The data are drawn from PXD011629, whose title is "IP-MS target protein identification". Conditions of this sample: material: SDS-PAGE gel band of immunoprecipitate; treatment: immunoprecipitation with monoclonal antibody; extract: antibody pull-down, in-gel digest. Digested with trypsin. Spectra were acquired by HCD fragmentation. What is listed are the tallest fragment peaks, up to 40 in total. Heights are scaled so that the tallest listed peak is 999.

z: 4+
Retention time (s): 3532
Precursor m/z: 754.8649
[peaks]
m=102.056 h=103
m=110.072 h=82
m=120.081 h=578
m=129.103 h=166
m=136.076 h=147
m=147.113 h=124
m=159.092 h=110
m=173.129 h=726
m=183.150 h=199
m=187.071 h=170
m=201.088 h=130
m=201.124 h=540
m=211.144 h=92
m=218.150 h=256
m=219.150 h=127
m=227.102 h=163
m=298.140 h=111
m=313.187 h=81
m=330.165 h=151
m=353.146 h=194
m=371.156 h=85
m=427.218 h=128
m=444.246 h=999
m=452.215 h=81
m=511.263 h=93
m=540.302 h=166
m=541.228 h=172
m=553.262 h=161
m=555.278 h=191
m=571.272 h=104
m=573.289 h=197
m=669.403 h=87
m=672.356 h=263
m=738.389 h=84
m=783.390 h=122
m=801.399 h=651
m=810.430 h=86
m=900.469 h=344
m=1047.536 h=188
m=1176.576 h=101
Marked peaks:
102.056,Imm-E
120.081,Imm-F
129.103,y1-H2O
147.113,y1
173.129,a2
183.150,internal-PL-CO
187.071,internal-GE
201.088,internal-EA
201.124,b2
211.144,internal-PL
218.150,y2
227.102,internal-EP
298.140,internal-PEA
330.165,b3
427.218,b4
444.246,y4
540.302,b5
541.228,internal-PSSGPD
555.278,y5-H2O
573.289,y5
672.356,y6
783.390,y7-H2O
801.399,y7
900.469,y8
1047.536,y9
1176.576,y10
Leading candidate: SLEPLPSSGPDFGGLGEEAEFVEVEPEAK [strong, 90%]
Elemental formula: C134H202N30O49
Source protein: Sorting and assembly machinery component 50 homolog (SAMM50, Q9Y512)
Location: 8-36
Precursor neutral mass: 3015.430 Da
Order not fixed by the main ion series: S1-L2, P6-A19, P26-E27